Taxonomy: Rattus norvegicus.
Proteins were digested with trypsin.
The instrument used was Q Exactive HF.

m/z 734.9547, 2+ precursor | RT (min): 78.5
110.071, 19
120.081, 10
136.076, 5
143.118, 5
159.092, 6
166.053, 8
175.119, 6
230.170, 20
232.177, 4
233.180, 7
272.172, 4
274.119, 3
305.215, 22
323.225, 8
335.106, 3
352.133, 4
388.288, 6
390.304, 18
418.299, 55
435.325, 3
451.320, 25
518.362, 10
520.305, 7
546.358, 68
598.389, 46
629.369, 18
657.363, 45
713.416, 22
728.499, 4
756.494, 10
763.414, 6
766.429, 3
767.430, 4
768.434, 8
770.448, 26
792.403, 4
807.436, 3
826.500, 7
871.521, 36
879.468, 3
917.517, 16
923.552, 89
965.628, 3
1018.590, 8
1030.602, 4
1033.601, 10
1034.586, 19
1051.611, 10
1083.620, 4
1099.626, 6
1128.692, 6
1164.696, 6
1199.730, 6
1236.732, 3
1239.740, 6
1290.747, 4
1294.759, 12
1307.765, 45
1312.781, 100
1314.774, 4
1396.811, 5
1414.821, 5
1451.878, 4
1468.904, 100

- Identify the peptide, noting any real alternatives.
  [TMTpro]-LQPLDFK[TMTpro] (0.99)

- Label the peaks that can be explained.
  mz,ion
451.320,y1+
598.389,y2+
713.416,y3+
826.500,y4+
923.552,y5+
1051.611,y6+
418.299,b1+
546.358,b2+
756.494,b4+
871.521,b5+
1018.590,b6+
1033.601,y6-H2O+
1034.586,y6-NH3+
390.304,a1+
518.362,a2+
728.499,a4+
1468.904,precursor+
120.081,imm. F
305.215,cleaved tag

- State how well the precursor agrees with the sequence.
  Calc. m/z 734.9546, error +0.1 ppm.

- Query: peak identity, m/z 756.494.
  The peak at m/z 756.494 is assigned to b4+, which represents the first 4 residues (LQPL), charge 1+.

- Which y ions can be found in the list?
  y1, y2, y3, y4, y5 and y6.

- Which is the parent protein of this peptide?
  Antithrombin-III (SERPINC1, P41361, Bos taurus), residues 203 to 209; number of other genes with the same peptide: 2.